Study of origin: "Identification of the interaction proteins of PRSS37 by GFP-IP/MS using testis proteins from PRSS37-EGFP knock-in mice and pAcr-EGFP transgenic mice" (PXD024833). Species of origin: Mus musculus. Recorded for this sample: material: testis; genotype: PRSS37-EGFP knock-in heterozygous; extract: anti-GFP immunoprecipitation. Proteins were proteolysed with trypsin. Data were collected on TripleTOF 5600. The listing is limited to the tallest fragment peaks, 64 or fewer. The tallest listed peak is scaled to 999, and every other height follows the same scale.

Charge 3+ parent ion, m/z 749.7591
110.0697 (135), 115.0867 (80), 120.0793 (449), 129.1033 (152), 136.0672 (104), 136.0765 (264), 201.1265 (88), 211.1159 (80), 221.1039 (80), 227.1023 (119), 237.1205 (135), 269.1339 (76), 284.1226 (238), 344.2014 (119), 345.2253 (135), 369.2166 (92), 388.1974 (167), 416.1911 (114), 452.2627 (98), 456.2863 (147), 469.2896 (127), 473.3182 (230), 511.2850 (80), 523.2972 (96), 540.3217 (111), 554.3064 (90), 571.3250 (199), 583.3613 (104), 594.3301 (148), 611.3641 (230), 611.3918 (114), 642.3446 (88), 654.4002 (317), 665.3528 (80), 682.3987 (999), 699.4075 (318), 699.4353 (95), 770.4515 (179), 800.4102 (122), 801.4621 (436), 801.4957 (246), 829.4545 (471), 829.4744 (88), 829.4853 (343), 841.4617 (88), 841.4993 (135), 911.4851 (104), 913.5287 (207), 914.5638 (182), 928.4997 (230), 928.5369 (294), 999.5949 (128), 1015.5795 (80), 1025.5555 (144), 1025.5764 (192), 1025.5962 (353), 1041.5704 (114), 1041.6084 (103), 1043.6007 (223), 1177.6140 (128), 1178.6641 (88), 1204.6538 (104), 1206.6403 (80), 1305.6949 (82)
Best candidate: RAQLAAAFITYLSAAPEGLRK, probability 99%
Mods: none
Monoisotopic mass: 2246.2535 Da
Mass error: +0.9 ppm
Bond coverage: 13 of 20
Precursor neutral mass: 2246.255 Da
Fragment annotation:
* 473.3182 = y4
* 699.4075 = y6 +PE
* 770.4515 = y7 +A
* 841.4993 = y8 +A
* 928.5369 = y9 +S
* 1041.6084 = y10 +L
* 1204.6538 = y11 +Y
* 1305.6949 = y12 +T
* 469.2896 = b4
* 540.3217 = b5 +A
* 611.3641 = b6 +A
* 682.3987 = b7 +A
* 829.4744 = b8 +F
* 1043.6007 = b10 +IT
* 1206.6403 = b11 +Y
* 129.1033 = y1-H2O
* 456.2863 = y4-NH3
* 911.4851 = y9-NH3
* 211.1159 = b2-NH3
* 452.2627 = b4-NH3
* 523.2972 = b5-NH3
* 594.3301 = b6-NH3
* 1025.5962 = b10-H2O
* 654.4002 = a7
* 1178.6641 = a11
* 227.1023 = int(PE)
* 284.1226 = int(PEG)
* 120.0793 = imm F
* 136.0765 = imm Y